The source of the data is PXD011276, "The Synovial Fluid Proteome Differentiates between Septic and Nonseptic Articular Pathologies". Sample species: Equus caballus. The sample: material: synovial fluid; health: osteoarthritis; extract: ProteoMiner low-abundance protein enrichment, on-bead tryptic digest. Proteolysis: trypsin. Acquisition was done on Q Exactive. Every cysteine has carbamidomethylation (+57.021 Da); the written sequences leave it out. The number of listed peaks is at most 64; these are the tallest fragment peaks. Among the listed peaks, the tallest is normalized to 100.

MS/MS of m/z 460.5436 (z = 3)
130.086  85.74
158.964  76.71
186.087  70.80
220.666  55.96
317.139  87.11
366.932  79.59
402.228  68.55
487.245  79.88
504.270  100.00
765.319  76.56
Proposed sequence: RCIGQGGQCSEK (probable, 90%)
Chemical formula: C52H90N20O20S2
Calculated monoisotopic mass: 1378.6082 Da
Precursor error: +0.6 ppm
Cleavages seen: 3 of 11
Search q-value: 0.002
Protein's organism: Equus caballus
Order not shown by the fragments: R1-C2, I3-G4, G6-K12
Fragment ions: 765.32 (y7); 317.14 (b2); 487.25 (b4); 130.09 (y1-NH3); 402.23 (a3); 186.09 (internal-GQ)